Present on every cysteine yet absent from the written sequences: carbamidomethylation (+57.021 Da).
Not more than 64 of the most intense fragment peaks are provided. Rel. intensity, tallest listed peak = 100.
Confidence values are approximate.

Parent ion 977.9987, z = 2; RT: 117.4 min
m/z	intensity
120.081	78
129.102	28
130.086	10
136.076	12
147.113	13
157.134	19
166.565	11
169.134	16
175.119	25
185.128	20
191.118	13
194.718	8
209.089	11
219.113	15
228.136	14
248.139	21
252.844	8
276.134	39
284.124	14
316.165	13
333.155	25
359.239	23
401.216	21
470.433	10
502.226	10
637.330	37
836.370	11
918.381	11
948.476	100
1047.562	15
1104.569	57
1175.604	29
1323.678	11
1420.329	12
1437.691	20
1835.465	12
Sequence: AIFSVDFAGVPVDYDALR (99%)
Monoisotopic mass: 1953.9836 Da
Error: -0.4 ppm
Matched intensity: 66%
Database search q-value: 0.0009
Marked peaks: 120.08 immonium F, 136.08 immonium Y, 157.13 a2, 175.12 y1, 185.13 b2, 191.12 FA-CO internal, 219.11 FA internal, 228.14 AGV internal, 276.13 FAG internal, 359.24 y3, 401.22 b4-H2O, 637.33 y5, 948.48 y8, 1104.57 b11, 1175.60 y11, 1437.69 y13

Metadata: The enzyme used for digestion was trypsin. Instrument used: Q Exactive. Fragmentation used: HCD.